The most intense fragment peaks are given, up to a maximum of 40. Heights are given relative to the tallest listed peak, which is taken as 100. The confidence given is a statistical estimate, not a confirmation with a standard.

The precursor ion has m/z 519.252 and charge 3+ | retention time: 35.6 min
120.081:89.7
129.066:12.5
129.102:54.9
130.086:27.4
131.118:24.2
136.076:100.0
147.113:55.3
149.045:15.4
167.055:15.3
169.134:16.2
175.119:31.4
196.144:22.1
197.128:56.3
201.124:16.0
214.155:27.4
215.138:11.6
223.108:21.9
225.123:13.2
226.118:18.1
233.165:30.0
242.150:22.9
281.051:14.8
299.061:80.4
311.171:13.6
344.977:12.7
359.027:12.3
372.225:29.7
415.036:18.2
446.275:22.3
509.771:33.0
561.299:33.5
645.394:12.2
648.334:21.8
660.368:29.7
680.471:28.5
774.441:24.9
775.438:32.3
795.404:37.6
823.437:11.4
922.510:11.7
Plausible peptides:
1) SGDPVNYYVDTAVR, probability 0.90
Modified residues: none
Elemental formula: C68H102N18O24
Calculated monoisotopic mass: 1554.7314 Da
Share of listed intensity explained: 20%
Bond coverage: 5 of 13
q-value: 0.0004
Source protein: Small ribosomal subunit protein uS3 (RPS3, P23396)
Protein positions: 160-173
Organism: Homo sapiens
Precursor neutral mass: 1554.734 Da
Order not shown by the fragments: S1-Y7, T11-V13
Ions assigned:
immonium Y: 136.08
y1: 175.12
y4: 446.28
y5: 561.30
y6: 660.37
y7: 823.44

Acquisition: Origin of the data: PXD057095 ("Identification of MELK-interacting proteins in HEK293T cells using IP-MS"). Source organism: Homo sapiens. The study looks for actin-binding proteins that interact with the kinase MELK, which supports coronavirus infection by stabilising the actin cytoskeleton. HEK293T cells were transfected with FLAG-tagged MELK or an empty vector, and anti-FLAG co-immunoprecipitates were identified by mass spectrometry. The sample: strain: HEK293T; material: cell lysate; extract: anti-FLAG immunoprecipitate, 3×FLAG peptide eluate; time: 48 h after transfection. Peptides were produced with trypsin as the protease. The measurements used Q Exactive HF as the mass spectrometer and HCD for fragmentation.